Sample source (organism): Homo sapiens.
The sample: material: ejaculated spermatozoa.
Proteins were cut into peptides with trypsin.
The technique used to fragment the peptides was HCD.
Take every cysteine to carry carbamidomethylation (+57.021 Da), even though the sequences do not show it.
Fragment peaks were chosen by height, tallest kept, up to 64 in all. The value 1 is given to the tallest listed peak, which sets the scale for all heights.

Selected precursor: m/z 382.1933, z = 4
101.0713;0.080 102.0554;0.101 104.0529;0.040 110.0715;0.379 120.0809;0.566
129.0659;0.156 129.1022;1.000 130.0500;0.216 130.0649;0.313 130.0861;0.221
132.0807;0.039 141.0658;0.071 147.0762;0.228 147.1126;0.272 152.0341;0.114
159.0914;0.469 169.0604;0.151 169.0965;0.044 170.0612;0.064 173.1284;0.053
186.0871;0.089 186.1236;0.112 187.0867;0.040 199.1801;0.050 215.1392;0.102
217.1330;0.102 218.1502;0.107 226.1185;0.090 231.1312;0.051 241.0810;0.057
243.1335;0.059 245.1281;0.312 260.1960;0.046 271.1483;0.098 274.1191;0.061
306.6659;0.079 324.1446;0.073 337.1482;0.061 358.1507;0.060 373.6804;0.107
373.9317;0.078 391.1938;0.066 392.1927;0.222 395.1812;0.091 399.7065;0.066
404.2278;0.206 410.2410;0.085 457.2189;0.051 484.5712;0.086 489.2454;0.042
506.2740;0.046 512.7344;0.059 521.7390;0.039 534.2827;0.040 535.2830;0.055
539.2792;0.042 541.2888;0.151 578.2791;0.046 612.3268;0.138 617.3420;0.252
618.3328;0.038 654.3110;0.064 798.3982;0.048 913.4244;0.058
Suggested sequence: GQGKLEDWAHWAK [confident, 99%]
PTMs: none
Monoisotopic mass: 1524.7474 Da
Error: -2.1 ppm
Explained intensity: 48%
Cleavages seen: 10 of 12
From protein: Golgi-associated RAB2 interactor protein 5B (GARIN5B, Q8N5Q1)
Order not shown by the fragments: G1-Q2, G3-K4
Marked peaks: 129.1022 y1-H2O, 159.0914 imm W, 110.0715 imm H, 147.1126 y1, 130.0861 y1-NH3, 404.2278 y3, 541.2888 y4, 169.0604 b2-NH3, 612.3268 y5, 218.1502 y2, 102.0554 imm E, 271.1483 y4++, 395.1812 WAH internal, 186.0871 b2, 101.0713 imm Q, 306.6659 y5++, 391.1938 y6-NH3++, 399.7065 y6++, 512.7344 y8-H2O++, 913.4244 y7, 457.2189 y7++, 798.3982 y6, 578.2791 y9++, 521.7390 y8++